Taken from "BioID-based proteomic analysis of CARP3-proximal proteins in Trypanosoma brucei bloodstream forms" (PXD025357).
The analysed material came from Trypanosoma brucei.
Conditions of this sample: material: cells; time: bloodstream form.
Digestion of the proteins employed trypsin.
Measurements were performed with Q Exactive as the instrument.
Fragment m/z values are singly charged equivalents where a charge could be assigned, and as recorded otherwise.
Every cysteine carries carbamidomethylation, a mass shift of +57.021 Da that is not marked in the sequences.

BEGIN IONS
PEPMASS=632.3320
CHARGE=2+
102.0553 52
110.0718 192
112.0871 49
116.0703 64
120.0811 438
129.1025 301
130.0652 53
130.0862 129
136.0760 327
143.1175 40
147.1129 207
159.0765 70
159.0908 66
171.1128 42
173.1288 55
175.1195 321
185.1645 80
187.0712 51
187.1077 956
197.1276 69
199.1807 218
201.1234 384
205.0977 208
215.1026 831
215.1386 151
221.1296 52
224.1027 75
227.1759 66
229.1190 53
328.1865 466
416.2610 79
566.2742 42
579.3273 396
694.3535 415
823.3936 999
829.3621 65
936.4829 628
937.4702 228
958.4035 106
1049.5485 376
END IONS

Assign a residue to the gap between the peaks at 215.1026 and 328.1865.
The match is leucine or isoleucine (L/I): gap 113.0839, residue mass 113.0841.

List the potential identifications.
DVLLEDYAGLR
Probability: 99%

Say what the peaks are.
175.1195 → y1
416.2610 → y4
579.3273 → y5
694.3535 → y6
823.3936 → y7
936.4829 → y8
1049.5485 → y9
215.1026 → b2
328.1865 → b3
187.1077 → a2
143.1175 → GL-CO internal
171.1128 → GL internal
199.1807 → LL-CO internal
227.1759 → LL internal
102.0553 → imm(E)
112.0871 → imm(R-NH3)
136.0760 → imm(Y)

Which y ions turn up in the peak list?
y1, y4, y5, y6, y7, y8 and y9.